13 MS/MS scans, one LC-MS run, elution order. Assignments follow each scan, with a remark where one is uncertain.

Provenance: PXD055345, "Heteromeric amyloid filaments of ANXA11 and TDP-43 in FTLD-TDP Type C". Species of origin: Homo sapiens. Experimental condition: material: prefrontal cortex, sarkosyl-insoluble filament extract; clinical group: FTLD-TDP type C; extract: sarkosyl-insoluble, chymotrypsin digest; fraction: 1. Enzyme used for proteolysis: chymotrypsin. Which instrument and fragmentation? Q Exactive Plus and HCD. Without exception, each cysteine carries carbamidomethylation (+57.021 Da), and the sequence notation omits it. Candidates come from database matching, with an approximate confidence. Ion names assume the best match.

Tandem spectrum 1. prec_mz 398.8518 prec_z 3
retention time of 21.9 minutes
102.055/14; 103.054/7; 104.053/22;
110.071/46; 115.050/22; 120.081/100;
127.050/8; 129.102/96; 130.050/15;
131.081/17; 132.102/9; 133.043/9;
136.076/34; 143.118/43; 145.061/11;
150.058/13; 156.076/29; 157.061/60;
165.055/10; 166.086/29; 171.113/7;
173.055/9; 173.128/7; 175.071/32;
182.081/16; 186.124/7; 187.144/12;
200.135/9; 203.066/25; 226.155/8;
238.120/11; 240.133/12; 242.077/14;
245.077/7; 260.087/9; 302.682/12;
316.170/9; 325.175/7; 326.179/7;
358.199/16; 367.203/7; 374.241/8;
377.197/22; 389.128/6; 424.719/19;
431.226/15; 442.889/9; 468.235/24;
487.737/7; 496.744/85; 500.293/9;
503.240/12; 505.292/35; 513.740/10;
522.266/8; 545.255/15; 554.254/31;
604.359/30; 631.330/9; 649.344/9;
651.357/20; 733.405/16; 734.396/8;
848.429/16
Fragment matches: {"y1+": 150.06, "y3+": 377.20, "y4+": 505.29, "y5+": 604.36, "y5++": 302.68, "y6+": 733.41, "y6++": 367.20, "y7+": 848.43, "y7++": 424.72, "y8++": 468.24, "y9++": 496.74, "y10++": 554.25, "b2+": 203.07, "b3+": 260.09, "b9++": 487.74, "y6-H2O++": 358.20, "y10-H2O++": 545.26, "b3-H2O+": 242.08, "a2+": 175.07, "int GSDE": 389.13, "imm(E)": 102.06, "imm(M)": 104.05}
Candidates, best first:
#1 SDGSDEVKRAM - 99%

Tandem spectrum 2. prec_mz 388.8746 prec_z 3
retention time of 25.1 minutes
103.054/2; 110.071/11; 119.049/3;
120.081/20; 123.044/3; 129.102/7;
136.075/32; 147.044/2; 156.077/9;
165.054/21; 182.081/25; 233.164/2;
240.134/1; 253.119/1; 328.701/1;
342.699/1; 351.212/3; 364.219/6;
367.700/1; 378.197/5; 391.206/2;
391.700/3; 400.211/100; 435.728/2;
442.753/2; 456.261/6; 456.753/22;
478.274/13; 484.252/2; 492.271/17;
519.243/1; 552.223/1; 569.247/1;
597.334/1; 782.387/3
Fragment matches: {"y1+": 182.08, "y2+": 253.12, "b6++": 342.70, "b7++": 400.21, "b8++": 456.75, "b9++": 492.27, "b7-NH3+": 782.39, "b7-H2O++": 391.21, "b7-NH3++": 391.70, "imm(Y)": 136.08}
Candidates, best first:
#1 TRRAQADLAY - 90%

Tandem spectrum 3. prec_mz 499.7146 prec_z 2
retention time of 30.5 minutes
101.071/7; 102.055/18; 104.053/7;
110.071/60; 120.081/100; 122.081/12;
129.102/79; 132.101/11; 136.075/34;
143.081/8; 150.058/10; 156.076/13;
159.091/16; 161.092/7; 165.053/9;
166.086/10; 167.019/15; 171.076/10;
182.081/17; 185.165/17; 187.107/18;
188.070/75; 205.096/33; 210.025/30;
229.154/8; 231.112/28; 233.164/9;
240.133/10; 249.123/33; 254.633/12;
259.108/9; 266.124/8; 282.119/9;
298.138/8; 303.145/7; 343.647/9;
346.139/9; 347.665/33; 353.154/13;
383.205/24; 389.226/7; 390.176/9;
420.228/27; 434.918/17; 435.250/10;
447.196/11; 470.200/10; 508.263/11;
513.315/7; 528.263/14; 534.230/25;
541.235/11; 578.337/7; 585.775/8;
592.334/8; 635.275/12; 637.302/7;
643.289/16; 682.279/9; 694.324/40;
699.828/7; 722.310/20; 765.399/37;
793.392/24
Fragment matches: {"y1+": 182.08, "y3+": 390.18, "y4+": 447.20, "y5+": 534.23, "y6+": 635.28, "y7+": 722.31, "b2-H2O+": 259.11, "b3-H2O+": 346.14, "a1+": 102.06, "a2+": 249.12, "int GHA": 266.12, "int SGH": 282.12, "int SGHA": 353.15, "imm(H)": 110.07, "imm(F)": 120.08, "imm(Y)": 136.08}
Candidates, best first:
#1 EFSTSGHAY - 99%

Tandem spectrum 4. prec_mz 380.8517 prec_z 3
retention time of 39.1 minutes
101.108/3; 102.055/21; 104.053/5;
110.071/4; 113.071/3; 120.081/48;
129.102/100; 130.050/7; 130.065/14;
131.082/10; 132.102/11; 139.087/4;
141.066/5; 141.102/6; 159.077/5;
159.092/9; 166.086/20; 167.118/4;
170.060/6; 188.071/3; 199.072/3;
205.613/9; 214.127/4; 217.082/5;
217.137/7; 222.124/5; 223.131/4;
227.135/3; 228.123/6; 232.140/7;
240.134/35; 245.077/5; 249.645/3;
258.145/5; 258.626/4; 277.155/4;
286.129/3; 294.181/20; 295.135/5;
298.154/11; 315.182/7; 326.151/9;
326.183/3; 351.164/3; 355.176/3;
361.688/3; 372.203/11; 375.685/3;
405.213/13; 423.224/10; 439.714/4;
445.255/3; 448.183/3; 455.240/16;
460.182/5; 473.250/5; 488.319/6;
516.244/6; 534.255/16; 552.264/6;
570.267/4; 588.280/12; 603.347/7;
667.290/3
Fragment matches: {"y1+": 166.09, "y2+": 294.18, "y3+": 423.22, "y4+": 552.26, "y5+": 667.29, "b2+": 315.18, "b3+": 372.20, "b4+": 473.25, "b5+": 588.28, "y2-NH3+": 277.16, "y3-H2O+": 405.21, "y4-H2O+": 534.26, "b2-NH3+": 298.15, "b3-NH3+": 355.18, "b4-H2O+": 455.24, "b4-H2O++": 228.12, "b5-H2O+": 570.27, "b5-NH3++": 286.13, "a1+": 101.11, "a4+": 445.26, "int WGTD": 460.18, "imm(E)": 102.06, "imm(F)": 120.08, "imm(W)": 159.09}
Candidates, best first:
#1 KWGTDEEKF selected as M+1 - 99%

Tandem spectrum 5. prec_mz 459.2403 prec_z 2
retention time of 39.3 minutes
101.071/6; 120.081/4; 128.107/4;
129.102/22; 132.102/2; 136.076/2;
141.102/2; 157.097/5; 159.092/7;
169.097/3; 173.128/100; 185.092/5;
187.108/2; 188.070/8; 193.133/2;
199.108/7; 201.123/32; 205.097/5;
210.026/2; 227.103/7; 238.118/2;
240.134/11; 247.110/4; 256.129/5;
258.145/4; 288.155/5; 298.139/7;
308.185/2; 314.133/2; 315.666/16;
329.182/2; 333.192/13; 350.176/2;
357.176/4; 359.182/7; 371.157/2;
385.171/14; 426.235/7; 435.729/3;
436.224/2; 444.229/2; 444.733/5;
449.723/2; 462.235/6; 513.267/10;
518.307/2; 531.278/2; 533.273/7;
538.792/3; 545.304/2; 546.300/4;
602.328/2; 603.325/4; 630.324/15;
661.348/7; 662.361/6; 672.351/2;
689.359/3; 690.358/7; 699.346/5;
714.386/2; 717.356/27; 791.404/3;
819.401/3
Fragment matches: {"y1+": 205.10, "y2+": 333.19, "y3+": 462.24, "y4+": 533.27, "y5+": 630.32, "y5++": 315.67, "y6+": 717.36, "y6++": 359.18, "b2+": 201.12, "b3+": 288.16, "y6-H2O+": 699.35, "y6-H2O++": 350.18, "a2+": 173.13, "int PA-CO": 141.10, "int SP-CO": 157.10, "int PA": 169.10, "int SP": 185.09, "int VS": 187.11, "int SPA-H2O": 238.12, "int EK-H2O": 240.13, "int SPA": 256.13, "int EK": 258.15, "int PAE": 298.14, "int AEK": 329.18, "int SPAE": 385.17, "int PAEK": 426.24, "imm(W)": 159.09}
Candidates, best first:
#1 TVSPAEKW - 99%

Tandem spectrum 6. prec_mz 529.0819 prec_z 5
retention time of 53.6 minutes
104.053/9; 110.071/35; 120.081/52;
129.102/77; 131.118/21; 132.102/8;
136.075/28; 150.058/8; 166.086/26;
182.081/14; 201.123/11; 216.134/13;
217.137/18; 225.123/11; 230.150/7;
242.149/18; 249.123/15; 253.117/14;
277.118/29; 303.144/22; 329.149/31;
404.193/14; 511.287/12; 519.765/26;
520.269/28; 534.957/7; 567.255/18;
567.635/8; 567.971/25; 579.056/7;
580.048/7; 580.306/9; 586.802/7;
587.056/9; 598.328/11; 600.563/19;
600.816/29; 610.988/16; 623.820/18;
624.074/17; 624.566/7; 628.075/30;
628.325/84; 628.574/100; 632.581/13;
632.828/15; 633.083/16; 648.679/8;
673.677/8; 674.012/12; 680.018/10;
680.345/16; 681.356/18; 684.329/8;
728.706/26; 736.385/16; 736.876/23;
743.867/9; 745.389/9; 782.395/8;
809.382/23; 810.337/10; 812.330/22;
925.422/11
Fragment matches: {"y1+": 166.09, "y2+": 303.14, "y3+": 404.19, "y4+": 567.26, "y5+": 680.35, "y6+": 809.38, "y8++": 519.77, "y14+++": 598.33, "y17+++": 728.71, "b2+": 242.15, "b13+++": 534.96, "b2-NH3+": 225.12, "imm(H)": 110.07, "imm(F)": 120.08, "imm(Y)": 136.08, "y8++ isotope": 520.27}
Candidates, best first:
#1 IQSKFEDLNKRKDTKEIYTHF selected as M+1 - 98%

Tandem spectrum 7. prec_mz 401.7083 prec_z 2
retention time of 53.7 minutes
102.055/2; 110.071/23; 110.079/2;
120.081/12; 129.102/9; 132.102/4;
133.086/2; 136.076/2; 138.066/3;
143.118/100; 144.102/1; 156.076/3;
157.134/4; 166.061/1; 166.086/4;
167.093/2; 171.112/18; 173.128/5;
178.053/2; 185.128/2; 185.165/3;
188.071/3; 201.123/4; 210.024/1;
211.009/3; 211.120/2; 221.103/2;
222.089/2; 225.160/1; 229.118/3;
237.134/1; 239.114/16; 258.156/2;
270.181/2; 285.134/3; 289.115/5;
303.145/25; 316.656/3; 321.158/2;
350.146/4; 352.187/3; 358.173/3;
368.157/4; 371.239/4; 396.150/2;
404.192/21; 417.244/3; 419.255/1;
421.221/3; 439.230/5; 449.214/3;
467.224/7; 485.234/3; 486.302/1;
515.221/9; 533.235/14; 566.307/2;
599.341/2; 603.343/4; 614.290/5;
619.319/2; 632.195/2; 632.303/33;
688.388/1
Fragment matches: {"y1+": 166.09, "y2+": 303.15, "y3+": 404.19, "y4+": 533.24, "y5+": 632.30, "y5++": 316.66, "b2+": 171.11, "b3+": 270.18, "y2-H2O+": 285.13, "y4-H2O+": 515.22, "y5-H2O+": 614.29, "b6-H2O+": 619.32, "a2+": 143.12, "int VE-CO": 201.12, "int TH-CO": 211.12, "int TH-H2O": 221.10, "int VE": 229.12, "int TH": 239.11, "int ETH-H2O": 350.15, "int ETH": 368.16, "int VETH": 467.22, "imm(E)": 102.06, "imm(H)": 110.07, "imm(F)": 120.08}
Candidates, best first:
#1 GIVETHF - 99%

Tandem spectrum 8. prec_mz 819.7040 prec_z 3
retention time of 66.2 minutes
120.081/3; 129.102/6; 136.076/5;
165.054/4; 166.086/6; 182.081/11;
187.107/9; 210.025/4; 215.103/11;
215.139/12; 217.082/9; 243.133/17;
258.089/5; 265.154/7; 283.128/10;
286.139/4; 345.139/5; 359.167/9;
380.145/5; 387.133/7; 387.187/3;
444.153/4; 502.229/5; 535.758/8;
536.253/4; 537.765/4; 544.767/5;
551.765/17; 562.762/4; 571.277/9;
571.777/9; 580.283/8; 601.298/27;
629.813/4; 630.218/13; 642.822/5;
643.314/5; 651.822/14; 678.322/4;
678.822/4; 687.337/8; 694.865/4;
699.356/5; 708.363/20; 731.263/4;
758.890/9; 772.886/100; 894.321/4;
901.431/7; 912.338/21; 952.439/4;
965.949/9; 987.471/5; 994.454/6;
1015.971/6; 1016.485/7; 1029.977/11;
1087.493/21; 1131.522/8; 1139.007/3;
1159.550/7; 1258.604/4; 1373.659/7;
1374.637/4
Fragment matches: {"y1+": 182.08, "y2+": 283.13, "y8+": 912.34, "b3+": 359.17, "b10++": 502.23, "b11++": 551.77, "b12++": 601.30, "b13++": 651.82, "b14++": 708.36, "b15++": 772.89, "b17++": 901.43, "b18++": 965.95, "b19++": 994.45, "b20++": 1029.98, "b21++": 1087.49, "y3-H2O+": 380.15, "y8-H2O+": 894.32, "b13-H2O++": 642.82, "b13-NH3++": 643.31, "b14-H2O++": 699.36, "int TL": 215.14, "int SE": 217.08, "int LE": 243.13, "int PC": 258.09, "int GSEA": 345.14, "int EPC": 387.13, "int SEAV": 387.19, "int PCEG": 444.15, "int PCEGAD": 630.22, "imm(Y)": 136.08}
Candidates, best first:
#1 RSDSRGGSEAVVTLEPCEGADTY selected as M+1 - 99%

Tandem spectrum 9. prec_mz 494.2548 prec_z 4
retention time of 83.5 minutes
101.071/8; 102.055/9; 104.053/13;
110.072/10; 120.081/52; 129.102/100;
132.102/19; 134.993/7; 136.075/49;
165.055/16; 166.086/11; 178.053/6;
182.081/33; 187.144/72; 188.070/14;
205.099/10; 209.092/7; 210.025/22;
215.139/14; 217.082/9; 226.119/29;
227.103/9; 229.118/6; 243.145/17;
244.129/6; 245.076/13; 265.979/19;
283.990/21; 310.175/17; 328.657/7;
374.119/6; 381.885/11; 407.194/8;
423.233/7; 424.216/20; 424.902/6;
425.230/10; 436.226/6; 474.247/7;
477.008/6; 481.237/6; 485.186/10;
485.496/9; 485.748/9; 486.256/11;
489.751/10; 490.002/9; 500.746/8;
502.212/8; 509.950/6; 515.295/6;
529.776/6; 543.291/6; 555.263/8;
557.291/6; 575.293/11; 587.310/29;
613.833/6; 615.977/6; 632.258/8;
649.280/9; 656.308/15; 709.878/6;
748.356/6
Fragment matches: {"y1+": 182.08, "y2+": 310.18, "y3+": 424.22, "y4+": 555.26, "y5+": 656.31, "y5++": 328.66, "b2+": 244.13, "b4+": 502.21, "b5+": 649.28, "b6+": 748.36, "b12++": 709.88, "y3-NH3+": 407.19, "b2-H2O+": 226.12, "b2-NH3+": 227.10, "b4-NH3+": 485.19, "b5-NH3+": 632.26, "b9-NH3++": 529.78, "prec-NH3++++": 489.75, "int DEE": 374.12, "imm(E)": 102.06, "imm(M)": 104.05, "imm(F)": 120.08, "imm(Y)": 136.08, "prec-NH3++++ isotope": 490.00}
Candidates, best first:
#1 KDEEFVKKALETMNKY selected as M+1 - 99%

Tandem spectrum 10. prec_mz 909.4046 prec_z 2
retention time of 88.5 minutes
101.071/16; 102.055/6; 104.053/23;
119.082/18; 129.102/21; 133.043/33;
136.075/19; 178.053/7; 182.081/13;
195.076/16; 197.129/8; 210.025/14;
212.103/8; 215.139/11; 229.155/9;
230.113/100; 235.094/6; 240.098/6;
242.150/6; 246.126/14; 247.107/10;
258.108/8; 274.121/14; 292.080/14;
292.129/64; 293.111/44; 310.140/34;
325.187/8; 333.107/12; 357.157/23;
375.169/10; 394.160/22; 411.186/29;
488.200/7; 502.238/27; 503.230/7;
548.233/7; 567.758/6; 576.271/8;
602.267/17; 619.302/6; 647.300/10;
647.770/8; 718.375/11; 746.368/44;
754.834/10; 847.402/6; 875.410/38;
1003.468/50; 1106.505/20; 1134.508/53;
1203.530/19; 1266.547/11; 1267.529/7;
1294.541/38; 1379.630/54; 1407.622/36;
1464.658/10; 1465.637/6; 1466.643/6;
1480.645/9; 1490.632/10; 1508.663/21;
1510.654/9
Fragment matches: {"y1+": 182.08, "y2+": 310.14, "y3+": 411.19, "b4+": 548.23, "b5+": 647.30, "b6+": 746.37, "b7+": 875.41, "b8+": 1003.47, "b8++": 502.24, "b9+": 1134.51, "b9++": 567.76, "b10+": 1294.54, "b10++": 647.77, "b11+": 1407.62, "b12+": 1508.66, "b12++": 754.83, "y2-H2O+": 292.13, "y2-NH3+": 293.11, "y3-NH3+": 394.16, "a2+": 235.09, "a5+": 619.30, "a6+": 718.38, "a10+": 1266.55, "a11+": 1379.63, "int IT-H2O": 197.13, "int TQ-H2O": 212.10, "int IT": 215.14, "int TQ": 230.11, "int EQ-H2O": 240.10, "int CI-CO": 246.13, "int EQ": 258.11, "int CI": 274.12, "int MC": 292.08, "int CIT-H2O": 357.16, "int CIT": 375.17, "int CITQ": 503.23, "imm(Q)": 101.07, "imm(E)": 102.06, "imm(M)": 104.05, "imm(C(cam))": 133.04, "imm(Y)": 136.08}
Candidates, best first:
#1 MMERVVEQMCITQY - 99%

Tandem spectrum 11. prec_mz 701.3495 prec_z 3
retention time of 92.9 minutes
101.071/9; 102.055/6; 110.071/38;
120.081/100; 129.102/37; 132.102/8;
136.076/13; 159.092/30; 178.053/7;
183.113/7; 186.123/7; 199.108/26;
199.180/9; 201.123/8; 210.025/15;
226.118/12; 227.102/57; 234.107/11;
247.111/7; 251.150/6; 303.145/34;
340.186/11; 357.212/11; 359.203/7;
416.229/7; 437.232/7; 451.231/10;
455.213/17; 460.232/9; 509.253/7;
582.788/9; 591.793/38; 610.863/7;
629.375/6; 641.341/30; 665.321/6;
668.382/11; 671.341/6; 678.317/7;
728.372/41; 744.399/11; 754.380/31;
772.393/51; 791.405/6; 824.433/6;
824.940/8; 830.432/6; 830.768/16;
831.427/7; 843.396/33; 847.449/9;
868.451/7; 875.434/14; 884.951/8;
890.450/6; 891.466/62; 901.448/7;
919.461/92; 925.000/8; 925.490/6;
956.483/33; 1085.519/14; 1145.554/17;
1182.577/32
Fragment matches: {"y2+": 303.15, "y3+": 416.23, "y5+": 641.34, "y6+": 728.37, "y7+": 843.40, "y8+": 956.48, "y9+": 1085.52, "y10+": 1182.58, "y10++": 591.79, "y11++": 665.32, "b3+": 359.20, "b7+": 671.34, "b8+": 772.39, "b9+": 919.46, "b9++": 460.23, "b11+": 1145.55, "y10-H2O++": 582.79, "b8-H2O+": 754.38, "b9-H2O+": 901.45, "b9-H2O++": 451.23, "a8+": 744.40, "a9+": 891.47, "int PE-CO": 199.11, "int PQ": 226.12, "int PE": 227.10, "int LH": 251.15, "int PEL": 340.19, "int PELD": 455.21, "imm(Q)": 101.07, "imm(E)": 102.06, "imm(H)": 110.07, "imm(F)": 120.08}
Candidates, best first:
#1 TTRPSAGTFPELDSPQLHF selected as M+1 - 99%

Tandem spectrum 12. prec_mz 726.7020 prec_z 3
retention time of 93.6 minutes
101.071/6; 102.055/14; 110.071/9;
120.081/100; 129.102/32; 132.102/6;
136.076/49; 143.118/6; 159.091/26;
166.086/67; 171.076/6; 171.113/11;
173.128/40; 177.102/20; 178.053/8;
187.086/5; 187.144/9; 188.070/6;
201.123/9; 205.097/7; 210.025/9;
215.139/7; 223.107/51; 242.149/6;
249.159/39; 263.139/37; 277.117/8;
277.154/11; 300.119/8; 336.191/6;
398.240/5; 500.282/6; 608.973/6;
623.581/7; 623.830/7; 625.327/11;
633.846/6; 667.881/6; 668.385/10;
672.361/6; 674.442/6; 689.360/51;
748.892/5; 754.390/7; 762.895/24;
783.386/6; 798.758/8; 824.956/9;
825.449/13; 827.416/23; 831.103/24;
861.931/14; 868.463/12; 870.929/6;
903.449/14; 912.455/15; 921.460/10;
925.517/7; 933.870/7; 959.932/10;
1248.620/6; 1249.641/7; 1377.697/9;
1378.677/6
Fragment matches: {"y1+": 166.09, "y2+": 223.11, "y3+": 336.19, "b2+": 277.15, "b10+": 1249.64, "b10++": 625.33, "b11++": 689.36, "b12++": 762.90, "b13++": 827.42, "b14++": 870.93, "b15++": 921.46, "y2-H2O+": 205.10, "b14-H2O++": 861.93, "b15-H2O++": 912.46, "a2+": 249.16, "int IG-CO": 143.12, "int IG": 171.11, "int TI-CO": 187.14, "int TI": 215.14, "int FE": 277.12, "imm(Q)": 101.07, "imm(E)": 102.06, "imm(F)": 120.08, "imm(Y)": 136.08}
Candidates, best first:
#1 YIKIRPGEYEQFESTIGF selected as M+1 - 99%

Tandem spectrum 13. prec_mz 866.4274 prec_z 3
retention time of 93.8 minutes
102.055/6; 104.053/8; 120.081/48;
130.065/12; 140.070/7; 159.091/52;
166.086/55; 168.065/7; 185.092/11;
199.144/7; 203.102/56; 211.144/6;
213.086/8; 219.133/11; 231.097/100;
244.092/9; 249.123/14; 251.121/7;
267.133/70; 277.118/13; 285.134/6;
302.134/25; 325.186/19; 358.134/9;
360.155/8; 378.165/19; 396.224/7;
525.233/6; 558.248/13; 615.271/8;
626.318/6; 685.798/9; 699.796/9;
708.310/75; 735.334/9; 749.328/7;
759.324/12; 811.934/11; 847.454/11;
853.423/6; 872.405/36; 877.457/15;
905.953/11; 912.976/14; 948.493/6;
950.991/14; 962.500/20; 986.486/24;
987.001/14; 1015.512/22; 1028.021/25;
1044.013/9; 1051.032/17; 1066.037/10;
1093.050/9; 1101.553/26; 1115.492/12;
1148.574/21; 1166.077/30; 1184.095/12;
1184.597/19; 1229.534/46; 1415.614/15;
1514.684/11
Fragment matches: {"y1+": 166.09, "y2+": 267.13, "y16++": 986.49, "y19++": 1148.57, "y20++": 1184.10, "b2+": 231.10, "b3+": 302.13, "b6+": 626.32, "b16++": 905.95, "b17++": 962.50, "b18++": 1028.02, "b19++": 1101.55, "b20++": 1166.08, "y2-H2O+": 249.12, "y3-H2O+": 378.17, "y4-H2O+": 525.23, "b2-H2O+": 213.09, "b19-NH3++": 1093.05, "a2+": 203.10, "int PL": 211.14, "int FE": 277.12, "int PLN": 325.19, "int APLN": 396.22, "imm(E)": 102.06, "imm(M)": 104.05, "imm(F)": 120.08, "y20++ isotope": 1184.60}
Candidates, best first:
#1 TEAPLNPKAN(+0.98)REKMTQIMFETF - 55%
#2 TEAPLNPKANREKMTQ(+0.98)IMFETF - 20%
#3 something unlisted - 25%